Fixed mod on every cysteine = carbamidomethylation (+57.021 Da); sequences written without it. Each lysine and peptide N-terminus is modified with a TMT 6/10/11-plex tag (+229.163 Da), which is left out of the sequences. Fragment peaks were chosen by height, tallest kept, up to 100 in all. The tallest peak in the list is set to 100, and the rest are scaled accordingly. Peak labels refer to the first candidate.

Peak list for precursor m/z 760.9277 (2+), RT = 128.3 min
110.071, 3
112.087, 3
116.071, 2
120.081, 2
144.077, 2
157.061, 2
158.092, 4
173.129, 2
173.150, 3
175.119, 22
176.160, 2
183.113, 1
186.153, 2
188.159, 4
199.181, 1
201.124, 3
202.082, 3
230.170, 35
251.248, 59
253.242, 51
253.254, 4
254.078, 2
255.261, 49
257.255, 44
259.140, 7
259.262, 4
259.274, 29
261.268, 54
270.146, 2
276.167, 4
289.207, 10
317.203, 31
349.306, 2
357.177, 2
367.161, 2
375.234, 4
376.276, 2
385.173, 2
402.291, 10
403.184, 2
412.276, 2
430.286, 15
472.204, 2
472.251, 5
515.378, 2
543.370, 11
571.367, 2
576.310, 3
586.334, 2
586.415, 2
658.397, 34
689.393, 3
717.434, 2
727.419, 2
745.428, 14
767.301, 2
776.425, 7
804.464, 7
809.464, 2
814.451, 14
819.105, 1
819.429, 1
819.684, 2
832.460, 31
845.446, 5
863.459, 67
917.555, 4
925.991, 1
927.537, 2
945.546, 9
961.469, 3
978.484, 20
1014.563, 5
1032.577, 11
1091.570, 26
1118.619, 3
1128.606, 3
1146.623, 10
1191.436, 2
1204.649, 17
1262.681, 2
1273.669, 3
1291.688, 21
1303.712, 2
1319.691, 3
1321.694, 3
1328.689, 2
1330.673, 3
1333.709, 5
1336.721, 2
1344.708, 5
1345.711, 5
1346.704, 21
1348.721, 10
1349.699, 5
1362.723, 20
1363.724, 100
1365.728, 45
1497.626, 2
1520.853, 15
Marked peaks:
112.09,R-17 immonium
158.09,y1-17
175.12,y1
230.17,intact tag
259.14,y2-17
276.17,y2
289.21,a1
317.20,b1
375.23,y3
402.29,a2
403.18,int(LDSS)
412.28,b2-18
430.29,b2
472.25,y4-17
515.38,a3
543.37,b3
576.31,y5
658.40,b4
689.39,y6
717.43,a5
727.42,b5-18
745.43,b5
776.43,y7
804.46,a6
814.45,b6-18
832.46,b6
845.45,y8-18
863.46,y8
917.56,a7
927.54,b7-18
945.55,b7
978.48,y9
1014.56,b8-18
1032.58,b8
1091.57,y10
1118.62,a9
1128.61,b9-18
1146.62,b9
1204.65,y11
1520.85,precursor
Assignment: SILDSSLSNVTR
Confidence in the match: 0.99
Calculated monoisotopic mass: 1519.8409 Da
Precursor error: -0.0 ppm
Cleavages seen: 11 of 11
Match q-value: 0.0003
Observed mass: 1519.841 Da

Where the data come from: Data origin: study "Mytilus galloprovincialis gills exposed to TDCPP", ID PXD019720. Organism of origin: Mytilus galloprovincialis. Sample details: run type: fraction series; material: gills; mixed conditions: control, solvent control (acetone) and TDCPP 10 µg/L at 7 and 28 days; extract: high pH reversed-phase peptide fraction; fraction: fraction 5. Peptides were produced with trypsin as the protease. MS used: LTQ Orbitrap Elite.